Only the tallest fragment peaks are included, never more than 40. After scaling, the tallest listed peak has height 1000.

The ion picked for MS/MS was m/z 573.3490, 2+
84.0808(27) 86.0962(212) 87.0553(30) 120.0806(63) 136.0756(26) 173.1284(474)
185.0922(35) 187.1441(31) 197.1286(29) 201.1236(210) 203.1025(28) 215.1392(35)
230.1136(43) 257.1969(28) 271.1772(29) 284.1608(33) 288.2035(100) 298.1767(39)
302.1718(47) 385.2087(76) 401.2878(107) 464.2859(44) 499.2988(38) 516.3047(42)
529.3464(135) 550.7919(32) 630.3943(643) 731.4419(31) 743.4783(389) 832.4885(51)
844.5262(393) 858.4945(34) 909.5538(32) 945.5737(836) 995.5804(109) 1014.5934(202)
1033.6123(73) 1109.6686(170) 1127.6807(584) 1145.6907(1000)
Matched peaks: prec+ at 1145.6907 | y8+ at 945.5737 | y5+ at 630.3943 | a2+ at 173.1284 | y7+ at 844.5262 | y6+ at 743.4783 | imm(L/I) at 86.0962 | b2+ at 201.1236 | b9+ at 1014.5934 | y4+ at 529.3464 | y3+ at 401.2878 | y2+ at 288.2035 | b4-H2O+ at 385.2087 | b3+ at 302.1718 | y8-H2O++ at 464.2859 | int TQ at 230.1136 | b5+ at 516.3047 | int TQIR at 499.2988 | int LT at 215.1392 | int TT-H2O at 185.0922 | b8+ at 858.4945 | b3-H2O+ at 284.1608 | int LT-CO at 187.1441 | int LT-H2O at 197.1286 | y2-NH3+ at 271.1772 | int TT at 203.1025
Potential peptides:
1) SLTTLTQIRL, 0.99
Monoisotopic mass: 1144.6816 Da
Precursor mass error: +1.6 ppm
Explained intensity: 80%
Protein: Ubiquitin-protein ligase E3B (UBE3B, Q7Z3V4)
Location: 470-479
Species: Homo sapiens
Observed mass: 1144.683 Da
Order taken from the database: S1-L2

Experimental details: The origin of the sample is Homo sapiens. Conditions of this sample: run type: fraction series; strain: SK-N-MC expressing HLA-A*02:01; material: cells; health: Ewing sarcoma; treatment: untreated; extract: HLA class I peptides (bb7.2 immunoprecipitation); fraction: 10. Digestion protocol: none (no protease). Recorded on Orbitrap Fusion.